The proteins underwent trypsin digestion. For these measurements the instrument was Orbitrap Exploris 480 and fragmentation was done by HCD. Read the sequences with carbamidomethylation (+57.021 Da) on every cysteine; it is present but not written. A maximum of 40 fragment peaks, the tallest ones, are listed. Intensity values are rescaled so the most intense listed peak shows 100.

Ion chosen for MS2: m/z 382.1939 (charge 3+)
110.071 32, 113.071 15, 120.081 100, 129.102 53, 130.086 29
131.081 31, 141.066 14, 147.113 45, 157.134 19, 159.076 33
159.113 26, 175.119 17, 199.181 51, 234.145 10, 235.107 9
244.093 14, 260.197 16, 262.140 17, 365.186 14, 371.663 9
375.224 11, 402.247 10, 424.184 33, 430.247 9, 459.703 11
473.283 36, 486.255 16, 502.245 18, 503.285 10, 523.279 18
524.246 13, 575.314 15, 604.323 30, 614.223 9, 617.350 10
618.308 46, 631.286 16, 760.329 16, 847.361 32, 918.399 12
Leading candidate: LLASEEHMSK - 0.99
PTMs: none
Formula: C48H81N13O17S
Theoretical neutral mass: 1143.5594 Da
Mass error: +0.4 ppm
Share of listed intensity explained: 41%
Neutral mass: 1143.560 Da
Stretches of unproven order: none
Ions assigned: 110.07 imm H, 129.10 y1-18, 130.09 y1-17, 147.11 y1, 199.18 a2, 234.15 y2, 365.19 y3, 371.66 y6-18^2+, 424.18 y7^2+, 459.70 y8^2+, 502.25 y4, 631.29 y5, 760.33 y6, 847.36 y7, 918.40 y8